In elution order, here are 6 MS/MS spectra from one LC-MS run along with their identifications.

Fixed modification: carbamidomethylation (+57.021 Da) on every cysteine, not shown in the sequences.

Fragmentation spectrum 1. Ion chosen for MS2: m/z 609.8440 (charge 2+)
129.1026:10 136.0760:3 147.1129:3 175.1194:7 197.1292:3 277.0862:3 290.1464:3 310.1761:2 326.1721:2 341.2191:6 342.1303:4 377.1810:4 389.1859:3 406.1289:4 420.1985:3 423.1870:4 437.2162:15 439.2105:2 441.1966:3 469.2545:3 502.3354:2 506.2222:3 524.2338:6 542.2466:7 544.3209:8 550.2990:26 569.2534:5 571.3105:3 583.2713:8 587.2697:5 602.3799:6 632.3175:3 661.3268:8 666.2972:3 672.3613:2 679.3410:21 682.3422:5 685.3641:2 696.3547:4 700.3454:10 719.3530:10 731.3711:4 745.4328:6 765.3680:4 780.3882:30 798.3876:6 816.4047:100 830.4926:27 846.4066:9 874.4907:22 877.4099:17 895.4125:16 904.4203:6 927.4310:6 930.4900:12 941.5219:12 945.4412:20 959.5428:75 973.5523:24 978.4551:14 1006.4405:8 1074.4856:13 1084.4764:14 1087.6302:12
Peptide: MKEDLTQLIK, confident
Identified fragments: y1 (147.1129), y5 (602.3799), y7 (830.4926), y8 (959.5428), y9 (1087.6302), y9 2+ (544.3209), b3 (389.1859), b7 (846.4066), y1-H2O (129.1026), y8-H2O (941.5219), b6-H2O (700.3454)

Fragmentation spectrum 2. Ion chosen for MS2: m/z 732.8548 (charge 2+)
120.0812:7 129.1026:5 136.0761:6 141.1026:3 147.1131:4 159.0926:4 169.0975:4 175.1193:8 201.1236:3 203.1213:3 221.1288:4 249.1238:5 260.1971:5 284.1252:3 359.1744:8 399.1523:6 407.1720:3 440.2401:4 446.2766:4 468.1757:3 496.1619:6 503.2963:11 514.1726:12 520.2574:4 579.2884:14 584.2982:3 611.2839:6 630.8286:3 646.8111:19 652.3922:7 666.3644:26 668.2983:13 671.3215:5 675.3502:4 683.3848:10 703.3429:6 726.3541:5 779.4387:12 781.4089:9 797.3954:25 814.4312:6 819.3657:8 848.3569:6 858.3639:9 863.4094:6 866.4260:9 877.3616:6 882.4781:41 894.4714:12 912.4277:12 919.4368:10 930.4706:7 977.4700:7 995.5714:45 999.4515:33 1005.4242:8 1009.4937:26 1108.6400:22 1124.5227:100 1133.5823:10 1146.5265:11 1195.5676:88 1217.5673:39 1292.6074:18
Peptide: TAPADDDIYGWLK, confident
Identified fragments: y1 (147.1131), y2 (260.1971), y3 (446.2766), y4 (503.2963), y5 (666.3644), y6 (779.4387), y7 (894.4714), y8 (1009.4937), y9 (1124.5227), y10 (1195.5676), y11 (1292.6074), y11 2+ (646.8111), y1-H2O (129.1026), int. PAD (284.1252), int. PADD (399.1523), int. YGW (407.1720), int. IYGW (520.2574), imm. Y (136.0761), imm. W (159.0926)

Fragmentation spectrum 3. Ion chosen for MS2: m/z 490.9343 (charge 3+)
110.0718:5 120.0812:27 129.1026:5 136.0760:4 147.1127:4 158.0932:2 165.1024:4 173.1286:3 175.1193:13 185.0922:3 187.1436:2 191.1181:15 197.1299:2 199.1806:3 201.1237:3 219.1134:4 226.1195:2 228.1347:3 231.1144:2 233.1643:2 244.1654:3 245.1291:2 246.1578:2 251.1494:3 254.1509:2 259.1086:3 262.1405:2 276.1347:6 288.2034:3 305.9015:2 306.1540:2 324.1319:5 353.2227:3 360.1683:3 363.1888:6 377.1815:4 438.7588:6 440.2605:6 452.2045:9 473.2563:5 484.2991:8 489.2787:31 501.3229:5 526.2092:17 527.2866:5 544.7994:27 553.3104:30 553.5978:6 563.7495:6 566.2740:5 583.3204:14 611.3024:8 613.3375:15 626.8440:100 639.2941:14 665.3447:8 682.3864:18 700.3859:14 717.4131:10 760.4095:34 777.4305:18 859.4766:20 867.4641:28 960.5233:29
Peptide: AFFQTVFEIGRR, confident
Identified fragments: y1 (175.1193), y4 (501.3229), y6 (777.4305), y7 2+ (438.7588), y8 2+ (489.2787), y9 2+ (553.3104), y10 2+ (626.8440), y11 2+ (700.3859), b2 (219.1134), y1-NH3 (158.0932), y4-NH3 (484.2991), y5-NH3 (613.3375), y6-NH3 (760.4095), y7-NH3 (859.4766), y8-NH3 (960.5233), y9-NH3 2+ (544.7994), a2 (191.1181), int. TV-CO (173.1286), int. TV (201.1237), int. FQ (276.1347), int. FQT (377.1815), imm. F (120.0812)

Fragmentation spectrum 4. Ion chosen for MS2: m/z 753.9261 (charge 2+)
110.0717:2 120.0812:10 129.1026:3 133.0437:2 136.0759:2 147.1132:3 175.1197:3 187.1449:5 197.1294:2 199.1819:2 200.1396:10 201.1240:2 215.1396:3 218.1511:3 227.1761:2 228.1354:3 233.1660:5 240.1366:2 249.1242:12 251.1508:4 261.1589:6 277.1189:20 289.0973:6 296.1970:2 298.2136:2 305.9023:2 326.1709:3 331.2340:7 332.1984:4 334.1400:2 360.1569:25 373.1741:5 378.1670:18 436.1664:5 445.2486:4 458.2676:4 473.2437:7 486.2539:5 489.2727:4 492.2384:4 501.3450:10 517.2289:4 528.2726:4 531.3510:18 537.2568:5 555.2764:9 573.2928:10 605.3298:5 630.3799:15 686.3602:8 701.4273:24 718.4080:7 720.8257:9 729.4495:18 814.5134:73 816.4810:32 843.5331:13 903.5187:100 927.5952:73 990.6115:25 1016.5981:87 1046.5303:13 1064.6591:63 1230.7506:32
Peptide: FETLLSGLDSLIAK, confident
Identified fragments: y1 (147.1132), y2 (218.1511), y3 (331.2340), y5 (531.3510), y8 (816.4810), y9 (903.5187), y10 (1016.5981), y12 (1230.7506), b2 (277.1189), b3 (378.1670), y1-H2O (129.1026), y2-H2O (200.1396), y2-NH3 (201.1240), b3-H2O (360.1569), b4-H2O (473.2437), a2 (249.1242), int. TL-CO (187.1449), int. TL-H2O (197.1294), int. LL-CO (199.1819), int. TL (215.1396), int. LL (227.1761), int. LIA (298.2136), int. SGLD (373.1741), imm. F (120.0812)

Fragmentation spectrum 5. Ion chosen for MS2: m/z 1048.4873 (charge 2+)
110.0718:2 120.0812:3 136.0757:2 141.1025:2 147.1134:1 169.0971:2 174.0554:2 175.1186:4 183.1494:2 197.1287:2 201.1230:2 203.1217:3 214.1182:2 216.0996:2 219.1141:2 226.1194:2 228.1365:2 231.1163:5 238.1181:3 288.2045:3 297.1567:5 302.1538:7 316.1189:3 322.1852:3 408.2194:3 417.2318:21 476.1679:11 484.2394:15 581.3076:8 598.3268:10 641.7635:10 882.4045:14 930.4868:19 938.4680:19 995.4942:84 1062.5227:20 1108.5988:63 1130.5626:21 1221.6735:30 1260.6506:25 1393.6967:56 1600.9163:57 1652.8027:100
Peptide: AGGEEGDSGDLLGCIETLFR, fairly confident
Identified fragments: y1 (175.1186), y2 (322.1852), y7 (938.4680), y8 (995.4942), y9 (1108.5988), y10 (1221.6735), y12 (1393.6967), y15 (1652.8027), y16-H2O 2+ (882.4045), imm. F (120.0812)

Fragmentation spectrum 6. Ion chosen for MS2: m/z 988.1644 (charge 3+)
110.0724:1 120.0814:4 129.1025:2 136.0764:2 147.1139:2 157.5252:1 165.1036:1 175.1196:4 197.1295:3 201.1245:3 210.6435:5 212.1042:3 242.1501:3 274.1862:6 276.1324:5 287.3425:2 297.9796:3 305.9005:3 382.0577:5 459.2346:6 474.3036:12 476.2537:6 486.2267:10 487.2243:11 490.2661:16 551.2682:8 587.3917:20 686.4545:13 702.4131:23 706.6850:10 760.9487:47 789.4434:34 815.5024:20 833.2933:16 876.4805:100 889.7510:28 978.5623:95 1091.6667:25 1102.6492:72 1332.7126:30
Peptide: QLDFLQEDPCINNCLLLSSVLSEVR, fairly confident
Identified fragments: y1 (175.1196), y2 (274.1862), y4 (490.2661), y6 (702.4131), y7 (789.4434), y8 (876.4805), y10 (1102.6492), b2 (242.1501), b4-H2O (486.2267), b4-NH3 (487.2243), int. LS (201.1245), imm. F (120.0814)

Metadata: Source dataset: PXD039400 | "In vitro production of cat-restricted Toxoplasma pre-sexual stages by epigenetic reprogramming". The study's record names Homo sapiens and Toxoplasma gondii RH. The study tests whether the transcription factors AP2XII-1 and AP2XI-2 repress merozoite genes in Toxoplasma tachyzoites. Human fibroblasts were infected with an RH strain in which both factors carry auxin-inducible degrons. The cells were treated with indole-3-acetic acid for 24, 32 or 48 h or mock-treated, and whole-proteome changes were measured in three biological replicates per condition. enzyme=trypsin. Instrument used: Q Exactive HF.